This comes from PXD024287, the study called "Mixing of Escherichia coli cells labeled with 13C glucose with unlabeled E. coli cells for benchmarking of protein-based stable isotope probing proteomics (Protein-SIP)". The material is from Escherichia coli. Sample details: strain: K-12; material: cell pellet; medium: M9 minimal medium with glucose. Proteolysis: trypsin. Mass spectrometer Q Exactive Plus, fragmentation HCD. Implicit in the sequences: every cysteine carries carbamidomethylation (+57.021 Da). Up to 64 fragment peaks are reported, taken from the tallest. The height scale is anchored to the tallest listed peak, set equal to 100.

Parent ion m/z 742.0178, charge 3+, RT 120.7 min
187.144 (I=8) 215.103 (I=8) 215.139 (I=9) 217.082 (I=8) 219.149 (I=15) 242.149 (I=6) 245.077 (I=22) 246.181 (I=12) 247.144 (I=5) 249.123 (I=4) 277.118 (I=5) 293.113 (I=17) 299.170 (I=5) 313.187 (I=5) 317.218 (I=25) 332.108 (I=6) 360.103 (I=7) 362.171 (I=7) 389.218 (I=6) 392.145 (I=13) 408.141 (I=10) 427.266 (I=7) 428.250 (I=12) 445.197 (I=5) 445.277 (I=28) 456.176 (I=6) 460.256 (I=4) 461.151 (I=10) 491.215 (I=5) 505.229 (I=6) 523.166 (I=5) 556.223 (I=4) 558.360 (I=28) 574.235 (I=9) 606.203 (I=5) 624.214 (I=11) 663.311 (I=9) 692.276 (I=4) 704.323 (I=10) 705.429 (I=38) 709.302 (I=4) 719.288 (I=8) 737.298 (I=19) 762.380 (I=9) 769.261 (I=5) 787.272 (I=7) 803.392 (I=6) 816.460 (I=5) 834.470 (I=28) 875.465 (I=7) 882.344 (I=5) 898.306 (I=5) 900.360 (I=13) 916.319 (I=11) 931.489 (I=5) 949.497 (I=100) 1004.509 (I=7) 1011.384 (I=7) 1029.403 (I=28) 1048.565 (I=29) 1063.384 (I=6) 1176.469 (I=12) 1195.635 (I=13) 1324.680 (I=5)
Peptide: ITDDEYYEFVDEFIQAVK (prob. 0.99)
Modifications: none
Calculated mass: 2223.0259 Da
Precursor error: +2.5 ppm
Intensity explained: 88%
Measured neutral mass: 2223.032 Da
Order taken from the database: V17-K18
Fragment ions: 187.144 = a(2), 215.103 = internal-VD, 215.139 = b(2), 217.082 = internal-TD, 219.149 = internal-FV-CO, 242.149 = internal-IQ, 245.077 = internal-DE, 246.181 = y(2), 247.144 = internal-FV, 249.123 = internal-EF-CO, 277.118 = internal-EF, 293.113 = internal-EY, 299.170 = internal-QAV, 313.187 = internal-IQA, 317.218 = y(3), 332.108 = internal-TDD, 360.103 = internal-DDE, 362.171 = internal-FVD, 389.218 = internal-FIQ, 392.145 = internal-DEF, 408.141 = internal-DEY, 427.266 = y(4)-H2O, 428.250 = y(4)-NH3, 445.197 = b(4), 445.277 = y(4), 456.176 = internal-EYY, 460.256 = internal-FIQA, 461.151 = internal-TDDE, 491.215 = internal-EFVD, 505.229 = internal-DEFI, 523.166 = internal-DDEY, 556.223 = b(5)-H2O, 558.360 = y(5), 574.235 = b(5), 704.323 = y(17)+++, 705.429 = y(6), 709.302 = a(6), 719.288 = b(6)-H2O, 737.298 = b(6), 816.460 = y(7)-H2O, 834.470 = y(7), 882.344 = b(7)-H2O, 900.360 = b(7), 931.489 = y(8)-H2O, 949.497 = y(8), 1011.384 = b(8)-H2O, 1029.403 = b(8), 1048.565 = y(9), 1176.469 = b(9), 1195.635 = y(10), 1324.680 = y(11)
Another precursor seems to contribute: CDMVDDEELLELVEMEVR/3 at m/z 742.00, with 663.311 = y(5), 762.380 = y(6), 875.465 = y(7), 1004.509 = y(8)